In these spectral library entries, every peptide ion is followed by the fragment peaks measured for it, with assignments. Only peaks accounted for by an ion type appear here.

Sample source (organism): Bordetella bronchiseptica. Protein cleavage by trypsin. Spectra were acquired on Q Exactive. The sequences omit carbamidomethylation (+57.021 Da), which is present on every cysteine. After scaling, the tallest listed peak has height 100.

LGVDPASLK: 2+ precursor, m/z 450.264
129.103 [57] (y(1)-H2O),
130.087 [16] (y(1)-NH3),
143.118 [25] (a(2)),
147.113 [34] (y(1)),
171.113 [31] (b(2)),
201.123 [16] (y(4)-NH3^2),
238.118 [10] (int. PAS-H2O),
256.129 [21] (int. PAS),
260.197 [10] (y(2)),
347.229 [23] (y(3)),
515.320 [100] (y(5)),
630.346 [14] (y(6)),
786.436 [34] (y(8))
Posterior probability: 0.99

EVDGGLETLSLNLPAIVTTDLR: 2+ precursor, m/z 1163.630
175.119 [25] (y(1)),
185.129 [8] (int. AI),
201.124 [12] (a(2)),
211.144 [7] (int. LP),
228.135 [9] (int. LN),
230.078 [16] (int. DGG),
243.135 [12] (int. LE),
288.204 [88] (y(2)),
315.168 [10] (int. SLN),
343.162 [13] (int. DGGL),
357.178 [8] (int. GGLE),
383.154 [7] (b(4)-H2O),
440.176 [30] (b(5)-H2O),
543.279 [10] (a(6)),
553.260 [12] (b(6)-H2O),
571.270 [9] (b(6)),
605.328 [25] (y(5)),
704.395 [26] (y(6)),
783.352 [10] (b(8)-H2O),
817.480 [8] (y(7)),
985.571 [100] (y(9)),
1098.660 [22] (y(10)),
1212.700 [44] (y(11)),
1325.784 [23] (y(12)),
1412.817 [56] (y(13)),
1525.898 [17] (y(14)),
1626.958 [16] (y(15)),
1755.994 [11] (y(16))
Posterior probability: 0.99